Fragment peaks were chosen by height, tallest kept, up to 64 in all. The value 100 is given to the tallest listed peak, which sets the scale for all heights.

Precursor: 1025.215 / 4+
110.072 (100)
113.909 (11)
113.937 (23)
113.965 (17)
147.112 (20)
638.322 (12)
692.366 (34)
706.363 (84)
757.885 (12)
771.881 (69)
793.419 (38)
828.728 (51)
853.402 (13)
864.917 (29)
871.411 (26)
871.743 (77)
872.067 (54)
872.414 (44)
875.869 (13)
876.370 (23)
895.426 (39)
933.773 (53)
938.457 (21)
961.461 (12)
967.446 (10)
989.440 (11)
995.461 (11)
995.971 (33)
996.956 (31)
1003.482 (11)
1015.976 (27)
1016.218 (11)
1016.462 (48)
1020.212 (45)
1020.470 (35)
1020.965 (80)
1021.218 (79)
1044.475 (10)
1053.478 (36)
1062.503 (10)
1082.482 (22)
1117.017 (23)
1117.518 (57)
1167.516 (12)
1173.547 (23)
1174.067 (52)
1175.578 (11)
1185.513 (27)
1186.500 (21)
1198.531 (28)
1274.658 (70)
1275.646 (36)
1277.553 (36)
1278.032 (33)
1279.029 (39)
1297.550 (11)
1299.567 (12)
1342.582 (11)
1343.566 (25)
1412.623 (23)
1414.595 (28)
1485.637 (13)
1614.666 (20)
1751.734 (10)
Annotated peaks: y1 (147.112), y6 (638.322), y8 (853.402), y11 (1198.531), y12 (1299.567), y13 (1414.595), y14 (1485.637), y15 (1614.666), y16 (1751.734), y16(2+) (876.370), y18(2+) (996.956), y21(2+) (1185.513), b9 (1003.482), b12 (1274.658), b13(2+) (706.363), b14(2+) (771.881), b15(2+) (864.917), b16(2+) (938.457), b17(2+) (995.971), b18(2+) (1053.478), b19(2+) (1117.518), b20(2+) (1174.067), b21(3+) (828.728), b22(3+) (871.743), b23(3+) (895.426), b24(3+) (933.773), b25(3+) (967.446), b28(3+) (1082.482), b18-18(2+) (1044.475), p-17(4+) (1020.965), imm. H (110.072), p-17(4+) 13C (1021.218)
Call: TGTLTQNRMTVAHMWFDN[+0.9840]QIHEADTTEDQSGATFDK
Reliability: secure
Molecular formula: C173H261N49O63S2 | Calculated mass: 4096.8167 Da | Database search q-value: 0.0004 | Protein: Sodium/potassium-transporting ATPase subunit alpha-2 (Atp1a2, Q6PIE5) | Measured neutral mass: 4096.831 Da

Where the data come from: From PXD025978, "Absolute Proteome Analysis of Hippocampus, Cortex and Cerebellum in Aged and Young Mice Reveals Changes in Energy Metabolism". This one is from Mus musculus. The sample: strain: C57BL/10J; extract: SDS lysate, MED FASP LysC and trypsin digest. Digestion of the proteins employed trypsin. Which instrument and fragmentation? Q Exactive HF and HCD.